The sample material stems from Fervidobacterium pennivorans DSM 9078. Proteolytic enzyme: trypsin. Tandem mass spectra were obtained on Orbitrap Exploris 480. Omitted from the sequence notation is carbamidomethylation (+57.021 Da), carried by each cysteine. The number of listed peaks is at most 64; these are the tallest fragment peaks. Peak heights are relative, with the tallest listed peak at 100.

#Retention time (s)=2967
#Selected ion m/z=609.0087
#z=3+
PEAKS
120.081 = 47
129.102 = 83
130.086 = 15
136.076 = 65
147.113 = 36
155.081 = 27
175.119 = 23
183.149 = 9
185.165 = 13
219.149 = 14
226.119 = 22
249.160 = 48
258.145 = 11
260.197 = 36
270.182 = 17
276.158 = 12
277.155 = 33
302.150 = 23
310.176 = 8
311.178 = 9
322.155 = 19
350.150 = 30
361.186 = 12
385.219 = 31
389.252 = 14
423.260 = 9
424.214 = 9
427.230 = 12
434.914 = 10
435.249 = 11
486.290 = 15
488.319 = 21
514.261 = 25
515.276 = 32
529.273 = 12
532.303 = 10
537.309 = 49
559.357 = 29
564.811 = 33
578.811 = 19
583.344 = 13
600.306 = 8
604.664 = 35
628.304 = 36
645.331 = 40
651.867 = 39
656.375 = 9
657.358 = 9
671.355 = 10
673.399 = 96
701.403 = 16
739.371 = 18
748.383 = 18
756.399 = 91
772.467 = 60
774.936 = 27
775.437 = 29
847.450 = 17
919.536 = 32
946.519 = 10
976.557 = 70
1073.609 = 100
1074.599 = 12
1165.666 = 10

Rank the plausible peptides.
1) YLFVHGGVRPNVPIEK: 0.99

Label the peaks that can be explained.
imm(F) at 120.081, y1-H2O+ at 129.102, y1-NH3+ at 130.086, imm(Y) at 136.076, y1+ at 147.113, a2+ at 249.160, y2-H2O+ at 258.145, y2+ at 276.158, b2+ at 277.155, y4+ at 486.290, b9++ at 515.276, y11++ at 583.344, y12++ at 651.867, y13++ at 701.403, y14++ at 774.936, b14++ at 775.437, y11+ at 1165.666

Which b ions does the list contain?
b2, b9 and b14.